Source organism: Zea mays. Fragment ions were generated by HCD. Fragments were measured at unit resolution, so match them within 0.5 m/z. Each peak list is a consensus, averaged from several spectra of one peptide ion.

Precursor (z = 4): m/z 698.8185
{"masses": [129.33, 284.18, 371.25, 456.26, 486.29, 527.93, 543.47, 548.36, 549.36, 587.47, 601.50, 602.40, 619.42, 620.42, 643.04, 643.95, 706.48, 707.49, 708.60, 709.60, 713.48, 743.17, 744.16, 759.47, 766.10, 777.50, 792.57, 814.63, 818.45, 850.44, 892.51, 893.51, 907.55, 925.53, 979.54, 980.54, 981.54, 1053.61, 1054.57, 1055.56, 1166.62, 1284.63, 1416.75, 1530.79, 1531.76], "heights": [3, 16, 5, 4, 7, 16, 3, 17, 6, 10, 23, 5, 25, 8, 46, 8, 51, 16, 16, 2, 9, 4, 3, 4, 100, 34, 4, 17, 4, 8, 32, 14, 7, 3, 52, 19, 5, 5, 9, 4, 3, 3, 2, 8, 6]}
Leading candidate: DFHGQQHGFFTIDPWSDASAELMR
Est. probability: 99%
Could also be: -
Modified residues: none | Theoretical neutral mass: 2791.2449 Da | Explained intensity: 84% | Cleavages seen: 12 of 23 | Order taken from the database: D1-Q6, G8-F9, F10-I12, E21-R24
Identified fragments:
- y4, 548.36
- y5, 619.42
- y6, 706.48
- y7, 777.50
- y8, 892.51
- y9, 979.54
- b6, 713.48
- b7, 850.44
- b9, 1054.57
- b9^2, 527.93
- b12^2, 708.60
- b13, 1530.79
- b13^2, 766.10
- b14^2, 814.63
- y7-H2O, 759.47
- b11-H2O, 1284.63
- b11-H2O^2, 643.04
- b10^2 or y5-H2O, 601.50
- y4+i, 549.36
- y5+i, 620.42
- y6+i, 707.49
- y8+i, 893.51
- y9+i, 980.54
- b9+i, 1055.56
- b13+i, 1531.76